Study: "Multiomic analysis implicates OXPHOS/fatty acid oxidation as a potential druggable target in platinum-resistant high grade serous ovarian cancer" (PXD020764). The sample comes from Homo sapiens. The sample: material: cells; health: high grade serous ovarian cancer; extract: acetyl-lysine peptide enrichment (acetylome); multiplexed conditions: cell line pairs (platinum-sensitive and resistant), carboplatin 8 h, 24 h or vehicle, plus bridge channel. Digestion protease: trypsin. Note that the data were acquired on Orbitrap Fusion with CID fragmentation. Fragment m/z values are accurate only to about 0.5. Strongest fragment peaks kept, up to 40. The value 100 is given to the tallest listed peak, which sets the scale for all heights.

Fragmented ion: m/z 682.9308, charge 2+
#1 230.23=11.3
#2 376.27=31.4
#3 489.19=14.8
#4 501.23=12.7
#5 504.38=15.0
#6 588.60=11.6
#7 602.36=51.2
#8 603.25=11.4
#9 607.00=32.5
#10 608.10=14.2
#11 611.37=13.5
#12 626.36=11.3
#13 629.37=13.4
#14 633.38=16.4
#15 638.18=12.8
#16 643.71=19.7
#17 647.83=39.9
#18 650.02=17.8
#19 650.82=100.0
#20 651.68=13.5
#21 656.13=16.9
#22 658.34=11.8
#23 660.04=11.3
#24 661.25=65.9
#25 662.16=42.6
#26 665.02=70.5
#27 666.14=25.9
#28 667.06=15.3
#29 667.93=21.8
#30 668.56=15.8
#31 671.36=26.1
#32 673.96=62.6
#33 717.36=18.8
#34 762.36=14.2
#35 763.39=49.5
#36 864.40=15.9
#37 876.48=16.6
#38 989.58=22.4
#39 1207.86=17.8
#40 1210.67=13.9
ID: (tmt)-TK(ac)FDLLK(tmt) (0.99)
Molecular formula: C59[13C]8H111N11[15N]2O16; Calculated monoisotopic mass: 1363.8481 Da; Mass error: -0.8 ppm; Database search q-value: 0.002; Source protein: FAST kinase domain-containing protein 5, mitochondrial (FASTKD5, Q7L8L6); Location: 506-512; Neutral mass: 1363.847 Da; Stretches of unproven order: T1-K2
Fragment annotation: 376.27 is y1, 489.19 is y2, 501.23 is b2, 602.36 is y3, 603.25 is y3 M+1, 673.96 is precursor-18(2+), 717.36 is y4, 763.39 is b4, 864.40 is y5, 876.48 is b5, 989.58 is b6